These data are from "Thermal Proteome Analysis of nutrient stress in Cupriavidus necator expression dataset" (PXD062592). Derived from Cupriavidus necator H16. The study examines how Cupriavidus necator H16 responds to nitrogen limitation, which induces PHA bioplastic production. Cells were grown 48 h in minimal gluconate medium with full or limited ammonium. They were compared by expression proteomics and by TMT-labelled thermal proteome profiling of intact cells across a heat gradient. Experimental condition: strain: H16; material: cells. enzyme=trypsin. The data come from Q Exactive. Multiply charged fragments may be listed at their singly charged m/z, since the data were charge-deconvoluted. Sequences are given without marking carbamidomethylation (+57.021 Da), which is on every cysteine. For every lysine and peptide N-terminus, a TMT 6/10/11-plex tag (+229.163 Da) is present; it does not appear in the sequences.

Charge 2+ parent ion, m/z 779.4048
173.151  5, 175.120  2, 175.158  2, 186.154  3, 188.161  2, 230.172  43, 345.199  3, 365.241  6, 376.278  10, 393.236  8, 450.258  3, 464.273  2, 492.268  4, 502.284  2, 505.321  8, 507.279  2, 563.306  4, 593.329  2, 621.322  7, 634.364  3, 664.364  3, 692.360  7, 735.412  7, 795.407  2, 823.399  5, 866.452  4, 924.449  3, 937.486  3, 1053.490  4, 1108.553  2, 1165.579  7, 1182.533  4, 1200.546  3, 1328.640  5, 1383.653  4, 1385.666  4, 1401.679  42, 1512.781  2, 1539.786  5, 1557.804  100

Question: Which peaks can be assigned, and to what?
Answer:
mz,ion
376.278,y1
505.321,y2
634.364,y3
735.412,y4
866.452,y5
937.486,y6
1108.553,y8
1165.579,y9
393.236,b1
450.258,b2
507.279,b3
621.322,b4
692.360,b5
823.399,b6
924.449,b7
1053.490,b8
1182.533,b9
365.241,a1
593.329,a4
664.364,a5
795.407,a6
1557.804,prec
230.172,cleaved tag

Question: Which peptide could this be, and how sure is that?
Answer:
- YGGNAMTEEK: very strong

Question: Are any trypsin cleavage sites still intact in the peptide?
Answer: No site was missed.

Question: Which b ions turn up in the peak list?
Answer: b1, b2, b3, b4, b5, b6, b7, b8 and b9.